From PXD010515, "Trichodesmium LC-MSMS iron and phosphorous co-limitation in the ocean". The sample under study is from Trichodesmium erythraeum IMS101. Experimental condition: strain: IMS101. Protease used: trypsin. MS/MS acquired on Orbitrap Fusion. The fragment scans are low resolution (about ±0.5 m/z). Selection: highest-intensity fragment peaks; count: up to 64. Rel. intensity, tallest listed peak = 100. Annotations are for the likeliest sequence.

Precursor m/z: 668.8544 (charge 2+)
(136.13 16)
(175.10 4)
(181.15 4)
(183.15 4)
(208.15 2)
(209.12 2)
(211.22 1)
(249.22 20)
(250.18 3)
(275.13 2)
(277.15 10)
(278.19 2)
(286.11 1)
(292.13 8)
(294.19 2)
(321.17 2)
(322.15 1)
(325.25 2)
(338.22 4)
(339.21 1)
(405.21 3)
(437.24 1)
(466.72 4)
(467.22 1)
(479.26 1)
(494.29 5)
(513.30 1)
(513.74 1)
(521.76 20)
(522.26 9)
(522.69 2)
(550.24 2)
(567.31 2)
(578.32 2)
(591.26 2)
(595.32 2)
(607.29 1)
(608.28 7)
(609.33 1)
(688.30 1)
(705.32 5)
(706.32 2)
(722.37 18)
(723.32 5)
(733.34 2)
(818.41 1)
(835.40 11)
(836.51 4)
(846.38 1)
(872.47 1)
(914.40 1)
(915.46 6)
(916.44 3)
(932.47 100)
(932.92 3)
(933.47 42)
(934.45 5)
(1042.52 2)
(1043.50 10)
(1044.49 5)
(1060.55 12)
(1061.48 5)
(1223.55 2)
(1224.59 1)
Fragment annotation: 175.10 (y1), 338.22 (y2), 437.24 (y3), 494.29 (y4), 608.28 (y5), 722.37 (y6), 835.40 (y7), 932.47 (y8), 466.72 (y8²⁺), 1060.55 (y9), 1223.55 (y10), 277.15 (b2), 405.21 (b3), 321.17 (y2-NH3), 591.26 (y5-NH3), 705.32 (y6-NH3), 915.46 (y8-NH3), 1043.50 (y9-NH3), 249.22 (a2), 136.13 (imm. Y), 609.33 (y5 isotope), 706.32 (y6-NH3 isotope), 723.32 (y6 isotope), 836.51 (y7 isotope), 916.44 (y8-NH3 isotope), 1044.49 (y9-NH3 isotope), 1061.48 (y9 isotope), 1224.59 (y10 isotope)
Proposed peptides: {"IYQPINNGVYR": "confident, 99%"}
Molecular formula: C61H93N17O17
Calculated mass: 1335.6935 Da
Mass error: +0.5 ppm
Backbone bonds with an ion: 10 of 10
Protein's organism: Trichodesmium erythraeum
Observed mass: 1335.694 Da
Residues whose order the peaks leave open: none